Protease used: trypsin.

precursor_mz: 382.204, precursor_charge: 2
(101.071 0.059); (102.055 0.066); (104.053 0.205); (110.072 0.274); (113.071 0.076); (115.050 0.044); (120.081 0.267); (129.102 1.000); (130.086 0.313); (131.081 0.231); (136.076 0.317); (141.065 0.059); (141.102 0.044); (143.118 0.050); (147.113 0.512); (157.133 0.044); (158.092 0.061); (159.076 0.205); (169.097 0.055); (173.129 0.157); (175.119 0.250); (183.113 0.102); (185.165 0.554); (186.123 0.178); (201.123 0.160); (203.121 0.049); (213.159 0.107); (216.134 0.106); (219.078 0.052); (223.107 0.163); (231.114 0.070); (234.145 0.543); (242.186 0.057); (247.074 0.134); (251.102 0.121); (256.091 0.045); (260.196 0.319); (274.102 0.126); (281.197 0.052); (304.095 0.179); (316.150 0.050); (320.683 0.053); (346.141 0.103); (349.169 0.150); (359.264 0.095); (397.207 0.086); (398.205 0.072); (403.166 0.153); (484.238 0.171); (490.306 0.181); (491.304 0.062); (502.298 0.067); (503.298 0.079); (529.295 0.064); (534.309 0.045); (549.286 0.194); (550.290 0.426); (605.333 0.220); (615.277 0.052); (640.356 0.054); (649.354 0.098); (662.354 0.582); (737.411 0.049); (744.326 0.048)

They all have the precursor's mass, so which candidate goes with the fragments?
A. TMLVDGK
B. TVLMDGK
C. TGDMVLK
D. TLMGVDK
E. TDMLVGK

C
Match counts for b and y ions: 2 for A, 3 for B, 8 for C, 2 for D and 2 for E.

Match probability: 99%
Ions assigned:
104.053 imm. M
129.102 y1-H2O
130.086 y1-NH3
131.081 a2
141.065 b2-H2O
147.113 y1
159.076 b2
242.186 y2-H2O
256.091 b3-H2O
260.196 y2
274.102 b3
304.095 internal GDM
346.141 internal DMV
359.264 y3
403.166 internal GDMV
490.306 y4
605.333 y5
662.354 y6
Likely also present: TGKLEMSYSK, 3+, precursor 381.86. Ions: y2 234.145, y3 397.207, y4 484.238, b5 529.295, y5 615.277, y6 744.326